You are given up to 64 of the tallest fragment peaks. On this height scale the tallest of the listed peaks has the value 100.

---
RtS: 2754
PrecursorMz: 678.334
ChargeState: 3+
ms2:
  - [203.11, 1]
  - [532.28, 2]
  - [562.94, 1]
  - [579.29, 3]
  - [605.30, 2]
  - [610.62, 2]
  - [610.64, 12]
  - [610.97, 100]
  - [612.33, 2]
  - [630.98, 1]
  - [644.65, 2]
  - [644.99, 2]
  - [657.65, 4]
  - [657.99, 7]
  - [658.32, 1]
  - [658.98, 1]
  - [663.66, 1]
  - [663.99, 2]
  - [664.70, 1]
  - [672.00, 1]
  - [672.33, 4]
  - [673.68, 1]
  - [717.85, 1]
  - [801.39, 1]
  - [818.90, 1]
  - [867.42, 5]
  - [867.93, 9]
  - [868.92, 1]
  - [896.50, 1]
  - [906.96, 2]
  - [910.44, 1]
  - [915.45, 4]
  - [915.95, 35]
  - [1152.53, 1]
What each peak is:
| m/z | ion |
|---|---|
| 610.97 | y15+++ |
| 915.95 | y15++ |
| 867.93 | y14++ 13C |
| 867.42 | y14++ |
| 672.33 | prec-H2O+++ |
| 532.28 | y8++ |
| 906.96 | y15-H2O++ |
| 644.65 | y16+++ |
| 818.90 | b14++ |
Peptide: TTPPQ[Deamidated]LDTDRSYFLYSK
Posterior probability: 80%
Next best: none
Observed mass: 2031.980 Da

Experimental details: Sample origin: Bos taurus. Sample details: material: feces; setting: rewilded free-ranging herd, forest and coastal foraging; extract: microbial cell protein, in-gel tryptic digest. The digesting enzyme was trypsin. MS used: timsTOF Pro.